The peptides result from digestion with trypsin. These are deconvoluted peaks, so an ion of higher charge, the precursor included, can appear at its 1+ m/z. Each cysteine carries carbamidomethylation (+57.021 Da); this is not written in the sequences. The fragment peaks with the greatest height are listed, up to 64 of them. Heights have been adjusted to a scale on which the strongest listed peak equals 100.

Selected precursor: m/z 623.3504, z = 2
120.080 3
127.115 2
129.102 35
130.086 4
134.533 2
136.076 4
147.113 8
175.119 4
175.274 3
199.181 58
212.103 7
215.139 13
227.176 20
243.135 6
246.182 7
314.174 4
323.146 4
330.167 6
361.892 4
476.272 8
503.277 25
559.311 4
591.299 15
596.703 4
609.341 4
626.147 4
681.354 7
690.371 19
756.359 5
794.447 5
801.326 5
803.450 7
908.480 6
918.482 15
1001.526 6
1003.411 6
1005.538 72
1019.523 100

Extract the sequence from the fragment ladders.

The neutral mass calculated from the precursor m/z 623.3504 and charge 2+ is 1244.686 Da.

y series read C-terminus first; origin at water plus a proton (19.018):
y1 147.113: +128.095 = K
y2 246.182: +99.069 = V
y4 476.272: +230.090 = possibly E + T, or M + V (order not shown)
y5 591.299: +115.027 = D
y6 690.371: +99.072 = V
y7 803.450: +113.079 = L/I
y8 918.482: +115.032 = D
y9 1019.523: +101.041 = T
MH+ exceeds the last y ion by 226.17, corresponding to tentatively L/I + L/I

Combined: [226.17]TDLVD[230.090]VK. These steps give only the mass of each gap. Any L could be I.

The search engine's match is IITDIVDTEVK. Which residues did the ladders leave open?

The gap of 226.17 is II, calculated 226.168.
The gap of 230.090 is TE, calculated 230.090.
Whole peptide: calculated 1244.686 Da, measured 1244.686.

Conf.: almost certain, 99%
Peaks accounted for: 147.113 is y1 +K; 246.182 is y2 +V; 476.272 is y4 +TE; 591.299 is y5 +D; 690.371 is y6 +V; 803.450 is y7 +I; 918.482 is y8 +D; 1019.523 is y9 +T; 227.176 is b2 +II; 129.102 is y1-H2O; 130.086 is y1-NH3; 1001.526 is y9-H2O; 199.181 is a2; 215.139 is int. IT; 330.167 is int. ITD